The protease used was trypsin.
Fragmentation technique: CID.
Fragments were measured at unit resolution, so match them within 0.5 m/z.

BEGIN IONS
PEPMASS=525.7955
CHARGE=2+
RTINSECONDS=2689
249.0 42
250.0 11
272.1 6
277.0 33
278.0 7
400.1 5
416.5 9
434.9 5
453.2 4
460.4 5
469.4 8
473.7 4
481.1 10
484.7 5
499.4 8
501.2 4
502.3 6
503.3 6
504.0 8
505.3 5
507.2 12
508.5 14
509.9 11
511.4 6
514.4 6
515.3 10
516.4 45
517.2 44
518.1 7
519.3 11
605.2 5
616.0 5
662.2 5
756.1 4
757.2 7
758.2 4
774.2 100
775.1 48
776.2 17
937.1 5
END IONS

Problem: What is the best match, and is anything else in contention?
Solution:
- LYGTNLLEK [very high, 99%]

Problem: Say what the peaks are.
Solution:
m/z 249.0: a2
m/z 277.0: b2
m/z 434.9: b4
m/z 469.4: y8(2+)
m/z 502.3: y4
m/z 516.4: prec-H2O(2+)
m/z 662.2: b6
m/z 756.1: y7-H2O
m/z 774.2: y7
m/z 775.1: y7+i